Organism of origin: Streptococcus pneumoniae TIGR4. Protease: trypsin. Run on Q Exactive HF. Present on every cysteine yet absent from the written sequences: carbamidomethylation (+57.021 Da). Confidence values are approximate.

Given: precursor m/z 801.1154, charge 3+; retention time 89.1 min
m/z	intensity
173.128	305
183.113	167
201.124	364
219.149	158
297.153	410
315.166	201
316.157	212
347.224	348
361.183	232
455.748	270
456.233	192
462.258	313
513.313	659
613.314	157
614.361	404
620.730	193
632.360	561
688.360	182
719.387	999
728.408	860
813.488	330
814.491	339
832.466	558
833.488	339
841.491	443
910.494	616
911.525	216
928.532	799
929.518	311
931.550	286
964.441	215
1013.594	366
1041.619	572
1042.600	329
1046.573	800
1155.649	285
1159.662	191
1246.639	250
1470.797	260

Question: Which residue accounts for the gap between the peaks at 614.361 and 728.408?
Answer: The step is 114.047; asparagine (N) has residue mass 114.043 and matches it.

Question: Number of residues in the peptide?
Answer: The peptide is 23 residues long.

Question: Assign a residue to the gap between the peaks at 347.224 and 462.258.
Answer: Delta = 115.034; match: aspartate (D) (residue mass 115.027).

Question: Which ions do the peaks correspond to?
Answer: {"y7": 719.387, "b7": 728.408, "y10": 1046.573, "b9": 928.532, "b5": 513.313, "b9-18": 910.494, "b10": 1041.619, "y6": 632.360, "y8": 832.466, "b8": 841.491, "internal NLS-18": 297.153, "b6": 614.361, "internal LS": 201.124, "y3": 347.224, "y4": 462.258, "internal LS-28": 173.128, "y9": 931.550, "b11": 1155.649, "b14": 1470.797, "internal NLS": 315.166, "y11": 1159.662, "internal LS-18": 183.113}

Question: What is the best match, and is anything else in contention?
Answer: RVSGITNLSLNSIDVLSGLDTVK
Certainty: confident, 99%
Lower-ranked matches: none in contention

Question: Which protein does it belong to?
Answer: Adenylosuccinate synthetase (purA, P65887), residues 319 to 341.

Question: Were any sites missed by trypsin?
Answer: Number missed: 1, directly after R1.

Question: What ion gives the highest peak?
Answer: The peak at m/z 719.387 is y7: the last 7 residues (SGLDTVK), charge 1+.